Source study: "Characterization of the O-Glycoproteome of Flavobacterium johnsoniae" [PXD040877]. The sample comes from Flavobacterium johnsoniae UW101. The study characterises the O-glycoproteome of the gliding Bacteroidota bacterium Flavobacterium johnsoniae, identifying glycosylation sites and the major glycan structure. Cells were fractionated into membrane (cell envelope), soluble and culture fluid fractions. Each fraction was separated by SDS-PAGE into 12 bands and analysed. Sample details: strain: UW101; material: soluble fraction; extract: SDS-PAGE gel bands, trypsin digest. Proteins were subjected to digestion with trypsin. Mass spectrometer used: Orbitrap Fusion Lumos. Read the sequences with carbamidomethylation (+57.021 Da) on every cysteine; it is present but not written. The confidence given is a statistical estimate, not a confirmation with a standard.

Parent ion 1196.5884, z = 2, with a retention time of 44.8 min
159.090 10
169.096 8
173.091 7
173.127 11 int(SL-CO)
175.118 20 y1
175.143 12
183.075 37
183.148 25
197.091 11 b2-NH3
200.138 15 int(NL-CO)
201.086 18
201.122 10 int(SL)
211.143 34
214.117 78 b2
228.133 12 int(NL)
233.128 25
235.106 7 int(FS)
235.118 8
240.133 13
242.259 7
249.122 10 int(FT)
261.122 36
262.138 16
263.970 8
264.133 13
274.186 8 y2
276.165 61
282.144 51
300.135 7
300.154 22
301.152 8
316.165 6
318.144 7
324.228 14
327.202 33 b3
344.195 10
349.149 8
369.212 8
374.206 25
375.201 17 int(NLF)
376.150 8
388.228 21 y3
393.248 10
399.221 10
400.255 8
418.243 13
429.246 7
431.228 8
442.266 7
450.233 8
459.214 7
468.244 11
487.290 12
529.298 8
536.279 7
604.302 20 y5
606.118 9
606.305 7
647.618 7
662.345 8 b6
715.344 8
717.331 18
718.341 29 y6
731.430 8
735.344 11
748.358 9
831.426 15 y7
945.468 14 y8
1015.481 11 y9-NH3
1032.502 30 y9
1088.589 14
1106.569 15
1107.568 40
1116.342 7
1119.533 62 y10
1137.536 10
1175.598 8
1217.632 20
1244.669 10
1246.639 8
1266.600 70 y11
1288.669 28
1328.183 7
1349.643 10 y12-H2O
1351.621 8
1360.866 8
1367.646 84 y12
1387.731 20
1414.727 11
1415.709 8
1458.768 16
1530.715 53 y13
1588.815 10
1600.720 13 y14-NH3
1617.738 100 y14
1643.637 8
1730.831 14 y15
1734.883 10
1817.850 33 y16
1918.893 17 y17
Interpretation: VNLFTSLSYTFSSNLNSENVR (prob. 99%)
PTMs: none
Theoretical neutral mass: 2391.1707 Da
Intensity explained: 46%
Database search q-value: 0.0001
From protein: Long-chain fatty acid transport protein (Fjoh_1412, A5FK27)
Position in protein: 218-238
Taxon: Flavobacterium johnsoniae
Observed mass: 2391.162 Da